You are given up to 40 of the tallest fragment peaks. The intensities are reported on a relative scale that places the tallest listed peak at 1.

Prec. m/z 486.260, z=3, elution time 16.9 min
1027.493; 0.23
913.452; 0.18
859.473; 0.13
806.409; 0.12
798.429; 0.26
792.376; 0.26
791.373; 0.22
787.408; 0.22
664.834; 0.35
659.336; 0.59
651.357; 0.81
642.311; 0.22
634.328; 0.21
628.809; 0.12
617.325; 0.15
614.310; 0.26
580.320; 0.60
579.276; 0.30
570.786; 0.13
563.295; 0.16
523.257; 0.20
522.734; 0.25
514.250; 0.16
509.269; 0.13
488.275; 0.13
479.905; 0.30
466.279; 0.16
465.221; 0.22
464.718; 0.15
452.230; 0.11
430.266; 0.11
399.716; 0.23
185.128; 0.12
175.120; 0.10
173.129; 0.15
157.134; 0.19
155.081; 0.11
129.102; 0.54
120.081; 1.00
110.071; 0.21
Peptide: KTSLNDFANYRK
ID confidence: 99%
Chemical formula: C64H101N19O20; Matched intensity: 61%; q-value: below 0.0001; Protein: DNA topoisomerase (ATP-hydrolyzing) (Amuc_1286, B2URM6); Protein's organism: Akkermansia muciniphila; Observed mass: 1455.758 Da
Marked peaks:
1027.493; 0.23 <y8>
913.452; 0.18 <y7>
859.473; 0.13 <?>
806.409; 0.12 <b7>
798.429; 0.26 <y6>
792.376; 0.26 <?>
791.373; 0.22 <?>
787.408; 0.22 <?>
664.834; 0.35 <y11^2>
659.336; 0.59 <b6>
651.357; 0.81 <y5>
642.311; 0.22 <b6-NH3>
634.328; 0.21 <y5-NH3>
628.809; 0.12 <?>
617.325; 0.15 <?>
614.310; 0.26 <y10^2>
580.320; 0.60 <y4>
579.276; 0.30 <?>
570.786; 0.13 <?>
563.295; 0.16 <y4-NH3>
523.257; 0.20 <?>
522.734; 0.25 <?>
514.250; 0.16 <y8^2>
509.269; 0.13 <?>
488.275; 0.13 <?>
479.905; 0.30 <?>
466.279; 0.16 <y3>
465.221; 0.22 <?>
464.718; 0.15 <?>
452.230; 0.11 <?>
430.266; 0.11 <b4>
399.716; 0.23 <y6^2>
185.128; 0.12 <?>
175.120; 0.10 <?>
173.129; 0.15 <?>
157.134; 0.19 <?>
155.081; 0.11 <?>
129.102; 0.54 <y1-H2O>
120.081; 1.00 <imm F>
110.071; 0.21 <?>

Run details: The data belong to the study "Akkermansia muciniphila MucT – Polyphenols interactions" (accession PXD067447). Sample origin: Akkermansia muciniphila ATCC BAA-835. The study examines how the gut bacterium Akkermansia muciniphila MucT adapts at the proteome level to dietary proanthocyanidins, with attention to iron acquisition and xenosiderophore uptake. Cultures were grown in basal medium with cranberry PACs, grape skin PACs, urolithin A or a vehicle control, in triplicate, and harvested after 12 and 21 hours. Recorded for this sample: strain: MucT (ATCC BAA-835); material: cells; medium: basal medium; treatment: vehicle control; time: 12 h. Protein cleavage by trypsin. Tandem mass spectra were obtained on Orbitrap Exploris 480 by means of HCD fragmentation.